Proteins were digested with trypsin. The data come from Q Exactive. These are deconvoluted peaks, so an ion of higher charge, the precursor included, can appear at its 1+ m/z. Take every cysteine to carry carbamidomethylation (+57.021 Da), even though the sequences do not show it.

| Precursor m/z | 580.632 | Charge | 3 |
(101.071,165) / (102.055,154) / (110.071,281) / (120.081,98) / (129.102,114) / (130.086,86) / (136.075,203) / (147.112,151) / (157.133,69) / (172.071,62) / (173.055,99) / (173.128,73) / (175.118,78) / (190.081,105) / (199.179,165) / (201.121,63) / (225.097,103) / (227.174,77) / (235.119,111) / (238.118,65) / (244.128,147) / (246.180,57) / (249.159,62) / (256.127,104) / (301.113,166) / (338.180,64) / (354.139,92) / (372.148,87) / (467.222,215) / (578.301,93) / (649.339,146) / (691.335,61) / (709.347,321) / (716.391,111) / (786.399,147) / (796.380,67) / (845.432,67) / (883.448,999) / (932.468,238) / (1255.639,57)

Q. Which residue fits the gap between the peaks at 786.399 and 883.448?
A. The spacing comes out at 97.049. That corresponds to proline (P), residue mass 97.053.

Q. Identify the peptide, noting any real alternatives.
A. DGQALATTVPHAAANFR, very high, 99%

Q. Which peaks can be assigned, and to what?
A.
175.118,y1
578.301,y5
649.339,y6
786.399,y7
883.448,y8
1255.639,y12
173.055,b2
301.113,b3
372.148,b4
354.139,b4-H2O
467.222,b5-H2O
173.128,internal-TV-CO
201.121,internal-TV
235.119,internal-PH
101.071,imm(Q)
110.071,imm(H)
120.081,imm(F)